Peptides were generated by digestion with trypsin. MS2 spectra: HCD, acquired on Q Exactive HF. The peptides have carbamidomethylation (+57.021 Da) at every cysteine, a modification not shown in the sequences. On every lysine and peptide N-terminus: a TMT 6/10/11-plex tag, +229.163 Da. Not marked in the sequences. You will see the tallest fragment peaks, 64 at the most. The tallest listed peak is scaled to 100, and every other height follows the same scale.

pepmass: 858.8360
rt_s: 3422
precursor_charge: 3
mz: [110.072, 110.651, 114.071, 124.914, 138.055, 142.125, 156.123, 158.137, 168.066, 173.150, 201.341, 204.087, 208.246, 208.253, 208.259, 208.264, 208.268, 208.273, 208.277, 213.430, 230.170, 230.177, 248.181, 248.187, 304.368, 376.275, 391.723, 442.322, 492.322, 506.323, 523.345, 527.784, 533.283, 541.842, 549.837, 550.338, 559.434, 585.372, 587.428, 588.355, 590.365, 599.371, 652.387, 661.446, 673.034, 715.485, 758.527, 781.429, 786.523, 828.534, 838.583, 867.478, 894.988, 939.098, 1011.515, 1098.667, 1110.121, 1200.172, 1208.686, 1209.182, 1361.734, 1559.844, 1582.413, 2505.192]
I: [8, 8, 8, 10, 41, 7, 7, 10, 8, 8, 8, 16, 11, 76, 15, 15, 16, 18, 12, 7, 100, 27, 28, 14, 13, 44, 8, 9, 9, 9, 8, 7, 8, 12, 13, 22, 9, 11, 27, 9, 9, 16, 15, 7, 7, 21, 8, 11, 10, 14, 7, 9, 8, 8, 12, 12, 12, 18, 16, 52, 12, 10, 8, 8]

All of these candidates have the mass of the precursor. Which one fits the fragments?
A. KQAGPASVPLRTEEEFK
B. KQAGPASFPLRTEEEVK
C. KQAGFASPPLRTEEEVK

A.

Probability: 99%
Peak assignments: cleaved tag at 230.170, y1 at 376.275, b1 at 587.428, b2 at 715.485, b8 2+ at 599.371, y3 at 652.387, b7 2+ at 549.837, y6 at 1011.515, b7 at 1098.667, y4 at 781.429, b3 at 786.523, b6 2+ at 506.323, b8-H2O 2+ at 590.365, a1 at 559.434, y2 at 523.345, y14 2+ at 894.988, a3 at 758.527